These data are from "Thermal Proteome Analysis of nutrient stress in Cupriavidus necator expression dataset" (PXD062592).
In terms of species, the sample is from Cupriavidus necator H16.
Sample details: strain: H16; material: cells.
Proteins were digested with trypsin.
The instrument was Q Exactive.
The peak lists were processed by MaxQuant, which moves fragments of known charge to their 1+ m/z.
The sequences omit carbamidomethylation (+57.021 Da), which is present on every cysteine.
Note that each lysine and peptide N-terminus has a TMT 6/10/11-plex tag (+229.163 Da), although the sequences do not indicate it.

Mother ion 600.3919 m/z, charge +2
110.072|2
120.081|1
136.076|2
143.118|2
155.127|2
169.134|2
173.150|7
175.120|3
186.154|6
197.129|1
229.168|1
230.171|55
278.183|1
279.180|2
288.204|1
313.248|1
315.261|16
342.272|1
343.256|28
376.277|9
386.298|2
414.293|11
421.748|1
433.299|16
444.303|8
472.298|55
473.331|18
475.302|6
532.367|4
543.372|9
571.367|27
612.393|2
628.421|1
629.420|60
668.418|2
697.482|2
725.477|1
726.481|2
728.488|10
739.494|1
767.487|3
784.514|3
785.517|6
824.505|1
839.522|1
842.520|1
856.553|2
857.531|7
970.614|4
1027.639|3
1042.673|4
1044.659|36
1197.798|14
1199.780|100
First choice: LEVPVGK (confidence 99%)
PTMs: only the fixed ones; Molecular formula: C50[13C]8H100N10[15N]2O14; Theoretical neutral mass: 1198.7691 Da; Error: +0.1 ppm; Bond coverage: 6 of 6; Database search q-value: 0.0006; From protein: ATP synthase subunit alpha (atpA, Q0K5M5); Protein positions: 95-101; Measured neutral mass: 1198.769 Da
Fragment matches: int VP-CO = 169.134, int VP = 197.129, whole tag = 230.171, a1 = 315.261, b1 = 343.256, y1 = 376.277, y2 = 433.299, a2 = 444.303, b2 = 472.298, y3 = 532.367, a3 = 543.372, b3 = 571.367, y4-NH3 = 612.393, y4 = 629.420, b4 = 668.418, y5 = 728.488, a5 = 739.494, b5 = 767.487, b6 = 824.505, y6-H2O = 839.522, y6 = 857.531, p = 1199.780